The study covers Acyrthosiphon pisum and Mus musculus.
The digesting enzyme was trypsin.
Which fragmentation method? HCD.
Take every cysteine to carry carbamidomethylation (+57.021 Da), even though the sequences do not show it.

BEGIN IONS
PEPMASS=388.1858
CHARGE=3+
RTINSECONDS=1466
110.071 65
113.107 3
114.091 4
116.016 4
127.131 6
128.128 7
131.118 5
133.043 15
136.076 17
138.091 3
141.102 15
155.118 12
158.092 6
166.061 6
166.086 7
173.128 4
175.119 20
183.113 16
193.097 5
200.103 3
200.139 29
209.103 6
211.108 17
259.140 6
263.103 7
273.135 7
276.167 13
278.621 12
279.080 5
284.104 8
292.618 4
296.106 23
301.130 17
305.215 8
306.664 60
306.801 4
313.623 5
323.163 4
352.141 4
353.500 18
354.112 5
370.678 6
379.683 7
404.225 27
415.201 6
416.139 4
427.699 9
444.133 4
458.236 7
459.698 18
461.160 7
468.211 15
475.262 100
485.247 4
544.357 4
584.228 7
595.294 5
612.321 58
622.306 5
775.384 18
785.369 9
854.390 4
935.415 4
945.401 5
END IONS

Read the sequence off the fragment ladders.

The 3+ precursor ion, m/z 388.1858, has neutral mass 1161.536 Da.

y fragments, read from the C-terminus, starting with one water and one proton (19.018):
y1 175.119: +156.101 = R
y2 276.167: +101.048 = T
y3 404.225: +128.058 = Q
y4 475.262: +71.037 = A
y5 612.321: +137.059 = H
y6 775.384: +163.063 = Y
y7 935.415: +160.031 = C(+57.02)
End of the y ladder to MH+: 227.13 = a gap that may be A + R, or L/I + N, or Q + V (this step gives no order)

Combined: (227.13 Da)CYHAQTR. These steps give only the mass of each gap.

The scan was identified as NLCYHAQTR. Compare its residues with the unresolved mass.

227.13 Da is NL, whose residues add up to 227.127.
Total: 1161.535 Da calculated, 1161.536 Da from the precursor.

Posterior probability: 99%
Fragment assignments: 475.262 y4, 110.071 immonium H, 306.664 y5^2+, 612.321 y5, 200.139 a2, 404.225 y3, 175.119 y1, 459.698 y7-NH3^2+, 775.384 y6, 301.130 internal YH, 211.108 b2-NH3, 136.076 immonium Y, 468.211 y7^2+, 133.043 immonium C(cam), 276.167 y2, 273.135 internal YH-CO, 379.683 y6-NH3^2+, 461.160 internal CYH, 458.236 y4-NH3, 259.140 y2-NH3, 209.103 internal HA, 158.092 y1-NH3, 595.294 y5-NH3, 935.415 y7, 200.103 internal AQ